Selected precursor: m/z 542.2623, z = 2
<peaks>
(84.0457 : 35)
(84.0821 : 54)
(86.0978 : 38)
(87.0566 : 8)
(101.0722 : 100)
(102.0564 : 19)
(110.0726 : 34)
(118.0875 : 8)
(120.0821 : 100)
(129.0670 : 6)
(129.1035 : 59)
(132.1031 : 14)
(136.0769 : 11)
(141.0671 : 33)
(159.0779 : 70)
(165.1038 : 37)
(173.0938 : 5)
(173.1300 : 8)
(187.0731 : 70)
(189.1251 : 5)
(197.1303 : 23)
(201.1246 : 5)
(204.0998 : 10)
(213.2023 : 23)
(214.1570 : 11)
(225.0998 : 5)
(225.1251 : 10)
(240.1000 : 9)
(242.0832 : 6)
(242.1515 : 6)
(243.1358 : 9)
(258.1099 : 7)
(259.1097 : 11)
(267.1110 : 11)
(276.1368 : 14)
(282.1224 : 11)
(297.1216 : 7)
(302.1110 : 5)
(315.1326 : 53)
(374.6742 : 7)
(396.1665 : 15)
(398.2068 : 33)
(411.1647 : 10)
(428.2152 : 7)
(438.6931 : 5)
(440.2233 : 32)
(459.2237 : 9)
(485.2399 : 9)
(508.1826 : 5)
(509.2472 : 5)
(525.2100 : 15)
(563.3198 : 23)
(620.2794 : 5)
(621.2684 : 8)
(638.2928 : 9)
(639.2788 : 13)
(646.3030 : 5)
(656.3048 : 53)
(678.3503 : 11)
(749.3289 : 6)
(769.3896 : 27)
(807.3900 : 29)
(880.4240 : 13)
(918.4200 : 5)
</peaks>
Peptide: GEQLNGSHEL
Estimated probability: 99%
PTMs: none
Precursor error: +10.0 ppm
Protein match: Nuclear pore complex protein Nup98-Nup96 (NUP98, P52948)
Position in protein: 1157-1166
Interpreted peaks:
<peaks>
(84.0457 : 35) imm E-H2O
(84.0821 : 54) unassigned
(86.0978 : 38) imm L/I
(87.0566 : 8) imm N
(101.0722 : 100) imm Q
(102.0564 : 19) imm E
(110.0726 : 34) imm H
(118.0875 : 8) unassigned
(120.0821 : 100) unassigned
(129.0670 : 6) unassigned
(129.1035 : 59) unassigned
(132.1031 : 14) y1
(136.0769 : 11) unassigned
(141.0671 : 33) unassigned
(159.0779 : 70) a2
(165.1038 : 37) unassigned
(173.0938 : 5) unassigned
(173.1300 : 8) unassigned
(187.0731 : 70) b2
(189.1251 : 5) unassigned
(197.1303 : 23) unassigned
(201.1246 : 5) unassigned
(204.0998 : 10) unassigned
(213.2023 : 23) unassigned
(214.1570 : 11) unassigned
(225.0998 : 5) unassigned
(225.1251 : 10) unassigned
(240.1000 : 9) unassigned
(242.0832 : 6) unassigned
(242.1515 : 6) unassigned
(243.1358 : 9) y2-H2O
(258.1099 : 7) unassigned
(259.1097 : 11) NGS internal
(267.1110 : 11) unassigned
(276.1368 : 14) unassigned
(282.1224 : 11) GSH internal
(297.1216 : 7) b3-H2O
(302.1110 : 5) unassigned
(315.1326 : 53) b3
(374.6742 : 7) unassigned
(396.1665 : 15) NGSH internal
(398.2068 : 33) y3
(411.1647 : 10) GSHE internal
(428.2152 : 7) b4
(438.6931 : 5) unassigned
(440.2233 : 32) y8-H2O²⁺
(459.2237 : 9) unassigned
(485.2399 : 9) y4
(508.1826 : 5) unassigned
(509.2472 : 5) unassigned
(525.2100 : 15) unassigned
(563.3198 : 23) unassigned
(620.2794 : 5) unassigned
(621.2684 : 8) unassigned
(638.2928 : 9) y6-H2O
(639.2788 : 13) y6-NH3
(646.3030 : 5) unassigned
(656.3048 : 53) y6
(678.3503 : 11) unassigned
(749.3289 : 6) unassigned
(769.3896 : 27) y7
(807.3900 : 29) unassigned
(880.4240 : 13) y8-NH3
(918.4200 : 5) unassigned
</peaks>

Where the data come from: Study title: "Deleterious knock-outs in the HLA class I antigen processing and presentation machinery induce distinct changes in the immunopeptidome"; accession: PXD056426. Species of origin: Homo sapiens. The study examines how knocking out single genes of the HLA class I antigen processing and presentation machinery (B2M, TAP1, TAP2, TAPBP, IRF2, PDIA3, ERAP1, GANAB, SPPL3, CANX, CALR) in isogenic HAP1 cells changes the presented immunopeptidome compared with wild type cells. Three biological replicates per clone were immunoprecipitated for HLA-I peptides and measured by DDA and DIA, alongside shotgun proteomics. No protease step here; the peptides were measured undigested. MS/MS on Q Exactive HF, fragmentation by HCD.